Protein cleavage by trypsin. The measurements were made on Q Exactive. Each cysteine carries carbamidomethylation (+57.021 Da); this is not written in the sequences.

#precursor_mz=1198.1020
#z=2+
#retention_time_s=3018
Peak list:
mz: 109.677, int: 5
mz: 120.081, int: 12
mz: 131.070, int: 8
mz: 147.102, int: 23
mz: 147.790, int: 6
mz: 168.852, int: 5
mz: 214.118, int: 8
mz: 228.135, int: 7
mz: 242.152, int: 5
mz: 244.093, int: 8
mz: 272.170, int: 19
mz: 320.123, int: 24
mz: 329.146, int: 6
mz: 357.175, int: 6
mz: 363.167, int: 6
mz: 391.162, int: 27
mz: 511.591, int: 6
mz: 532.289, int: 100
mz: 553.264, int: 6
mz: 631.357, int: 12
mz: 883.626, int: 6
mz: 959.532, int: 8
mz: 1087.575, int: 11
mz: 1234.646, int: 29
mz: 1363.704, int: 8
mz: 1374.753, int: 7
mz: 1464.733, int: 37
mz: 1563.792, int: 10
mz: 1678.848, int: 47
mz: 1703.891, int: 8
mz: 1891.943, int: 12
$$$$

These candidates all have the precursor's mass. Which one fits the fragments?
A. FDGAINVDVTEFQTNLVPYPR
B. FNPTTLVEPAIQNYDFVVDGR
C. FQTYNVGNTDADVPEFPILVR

A, sequence FDGAINVDVTEFQTNLVPYPR. Match counts for b and y ions: 13 for A, 0 for B and 0 for C.

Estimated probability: 99%
Peaks accounted for:
y_2	272.170
y_4	532.289
y_5	631.357
y_8	959.532
y_9	1087.575
y_10	1234.646
y_11	1363.704
y_12	1464.733
y_13	1563.792
y_14	1678.848
y_16	1891.943
b_3	320.123
b_4	391.162
a_4	363.167
internal NV	214.118
internal IN	228.135
internal DGA	244.093
internal NVD	329.146
internal DGAI	357.175
imm. F	120.081